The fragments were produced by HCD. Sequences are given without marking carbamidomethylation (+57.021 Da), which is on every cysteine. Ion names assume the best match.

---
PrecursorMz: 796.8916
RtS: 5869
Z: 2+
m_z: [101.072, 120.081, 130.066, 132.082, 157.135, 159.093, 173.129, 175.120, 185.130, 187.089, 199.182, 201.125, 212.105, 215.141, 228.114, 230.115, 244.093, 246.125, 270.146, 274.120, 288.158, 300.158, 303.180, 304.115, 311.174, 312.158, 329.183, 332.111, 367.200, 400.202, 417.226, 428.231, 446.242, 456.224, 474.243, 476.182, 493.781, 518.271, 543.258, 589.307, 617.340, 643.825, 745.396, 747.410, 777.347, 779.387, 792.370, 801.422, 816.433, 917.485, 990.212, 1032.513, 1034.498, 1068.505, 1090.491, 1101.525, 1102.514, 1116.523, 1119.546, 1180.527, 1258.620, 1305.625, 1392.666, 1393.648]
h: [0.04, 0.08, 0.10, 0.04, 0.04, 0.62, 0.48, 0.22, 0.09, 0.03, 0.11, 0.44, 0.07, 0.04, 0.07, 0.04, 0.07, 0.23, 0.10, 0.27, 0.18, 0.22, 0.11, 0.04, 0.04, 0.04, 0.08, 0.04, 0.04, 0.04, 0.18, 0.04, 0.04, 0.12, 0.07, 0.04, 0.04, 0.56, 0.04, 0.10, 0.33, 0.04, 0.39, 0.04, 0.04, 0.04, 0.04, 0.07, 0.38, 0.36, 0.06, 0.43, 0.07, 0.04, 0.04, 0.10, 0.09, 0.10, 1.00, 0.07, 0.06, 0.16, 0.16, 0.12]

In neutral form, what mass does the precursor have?
Using (m/z − 1.00728) × 2, the mass is 1591.769 Da.

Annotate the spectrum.
y1	175.120
y2	303.180
y3	417.226
y4	518.271
y5	617.340
y6	745.396
y7	816.433
y8	917.485
y9	1032.513
y10	1119.546
y11	1305.625
y12	1392.666
b2	201.125
b3	288.158
b7	777.347
y10-NH3	1102.514
b3-H2O	270.146
b4-H2O	456.224
b5-H2O	543.258
a2	173.129
int. SW-CO	246.125
int. SW	274.120
int. SDT	304.115
int. QVT-H2O	311.174
int. QVT	329.183
int. SWSD	476.182
imm Q	101.072
imm W	159.093

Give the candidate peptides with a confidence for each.
SLSWSDTAQVTNQR (prob. 0.99)

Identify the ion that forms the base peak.
m/z 1119.546 represents y10, namely the last 10 residues (SDTAQVTNQR), charge 1+.

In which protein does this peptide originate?
Inter-alpha-trypsin inhibitor heavy chain H2 (ITIH2, P19823), residues 790 to 803.

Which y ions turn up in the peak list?
y1, y2, y3, y4, y5, y6, y7, y8, y9, y10, y11 and y12.